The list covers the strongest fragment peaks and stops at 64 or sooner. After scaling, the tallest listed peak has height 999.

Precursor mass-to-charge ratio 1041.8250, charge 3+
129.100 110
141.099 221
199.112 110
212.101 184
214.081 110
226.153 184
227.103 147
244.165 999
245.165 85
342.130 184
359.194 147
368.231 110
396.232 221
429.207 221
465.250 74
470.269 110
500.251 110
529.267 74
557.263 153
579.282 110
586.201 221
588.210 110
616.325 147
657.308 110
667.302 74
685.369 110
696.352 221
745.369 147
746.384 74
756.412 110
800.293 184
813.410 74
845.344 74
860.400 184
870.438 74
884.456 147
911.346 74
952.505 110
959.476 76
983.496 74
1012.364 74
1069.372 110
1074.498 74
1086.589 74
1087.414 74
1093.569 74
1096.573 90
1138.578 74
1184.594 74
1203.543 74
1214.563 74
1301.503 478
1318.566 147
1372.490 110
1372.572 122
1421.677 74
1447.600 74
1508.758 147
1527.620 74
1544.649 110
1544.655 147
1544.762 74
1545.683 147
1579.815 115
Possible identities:
1. APNLSNVGAKPESSGVAPEDEDVDETGVDPK | probable, 90%
Formula: C130H207N35O54; Intensity explained: 44%; Bonds covered: 14 of 30; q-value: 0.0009; Organism: Cicer arietinum; Residues the ladder does not order: A1-V7, G8-K10, P11-V16, T26-V28, P30-K31
Peak labels: 244.165 y2 | 359.194 y3 | 616.325 y6 | 745.369 y7 | 860.400 y8 | 959.476 y9 | 1074.498 y10 | 1203.543 y11 | 1318.566 y12 | 1447.600 y13 | 1544.655 y14 | 1214.563 y24 2+ | 952.505 b10 | 1508.758 b16 | 1579.815 b17 | 1527.620 y14-NH3 | 465.250 b5-H2O | 579.282 b6-H2O | 696.352 b15-H2O 2+ | 746.384 b16-NH3 2+ | 342.130 int PED | 429.207 int NLSN | 586.201 int PEDED

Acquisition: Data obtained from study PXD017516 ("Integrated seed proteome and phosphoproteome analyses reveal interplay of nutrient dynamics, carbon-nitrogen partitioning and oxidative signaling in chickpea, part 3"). The biological source of the sample is Cicer arietinum. Recorded for this sample: material: seed; extract: TiO2 phosphopeptide enrichment. The protein sample was treated with trypsin for digestion. Spectra were acquired on TripleTOF 6600.